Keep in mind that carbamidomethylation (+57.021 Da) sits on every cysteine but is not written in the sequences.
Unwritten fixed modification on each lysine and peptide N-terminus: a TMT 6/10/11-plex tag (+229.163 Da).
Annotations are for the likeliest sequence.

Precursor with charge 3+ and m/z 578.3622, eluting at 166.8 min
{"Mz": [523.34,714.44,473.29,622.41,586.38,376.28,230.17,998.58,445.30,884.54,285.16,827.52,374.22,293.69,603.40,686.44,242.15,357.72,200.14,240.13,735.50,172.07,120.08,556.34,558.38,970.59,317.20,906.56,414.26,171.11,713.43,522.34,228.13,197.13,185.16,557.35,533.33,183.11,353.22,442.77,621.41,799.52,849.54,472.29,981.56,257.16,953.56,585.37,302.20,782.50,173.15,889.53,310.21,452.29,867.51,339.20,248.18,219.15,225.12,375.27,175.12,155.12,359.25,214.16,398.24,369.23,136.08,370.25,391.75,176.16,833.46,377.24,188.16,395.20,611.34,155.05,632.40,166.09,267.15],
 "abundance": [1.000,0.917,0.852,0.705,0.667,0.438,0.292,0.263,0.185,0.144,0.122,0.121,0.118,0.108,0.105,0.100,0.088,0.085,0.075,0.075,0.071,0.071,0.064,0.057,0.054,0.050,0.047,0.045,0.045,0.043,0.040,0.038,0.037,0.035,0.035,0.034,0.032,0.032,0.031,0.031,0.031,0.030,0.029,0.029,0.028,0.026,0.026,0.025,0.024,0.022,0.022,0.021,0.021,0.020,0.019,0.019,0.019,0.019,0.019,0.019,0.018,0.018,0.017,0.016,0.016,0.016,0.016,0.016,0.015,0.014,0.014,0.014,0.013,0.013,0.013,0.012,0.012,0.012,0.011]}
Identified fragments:
y1 +K: 376.28
y2 +F: 523.34
y3 +V: 622.41
y4 +I: 735.50
y5 +N: 849.54
y6 +G: 906.56
b1 +S: 317.20
b2 +G: 374.22
b3 +V: 473.29
b4 +L: 586.38
b5 +Q: 714.44
b6 +L: 827.52
b7 +G: 884.54
b8 +N: 998.58
y1-NH3: 359.25
y6-NH3: 889.53
b7-NH3: 867.51
b8-NH3: 981.56
a3: 445.30
a4: 558.38
a5: 686.44
a6: 799.52
a8: 970.59
int. LG: 171.11
int. GN: 172.07
int. NI-CO: 200.14
int. LQ-CO: 214.16
int. NI: 228.13
int. LQ: 242.15
int. LGN: 285.16
int. GVLQ: 398.24
Imm-F: 120.08
cleaved tag: 230.17
Peptide call: SGVLQLGNIVFK (confident, 99%)
Explained intensity: 83%; Bond coverage: 11 of 11; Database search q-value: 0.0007; Protein's organism: Homo sapiens; Neutral mass: 1732.065 Da; Cleavage: one end was not made by the enzyme; Order taken from the database: none

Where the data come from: Organism of origin: Homo sapiens. Recorded for this sample: material: lung tissue; clinical group: never-smoker lung adenocarcinoma without EGFR or ALK alteration; extract: tryptic peptides, high-pH reversed-phase fraction, global proteome; fraction: 5. The sample was digested using trypsin. Instrument: Q Exactive (fragmentation by HCD).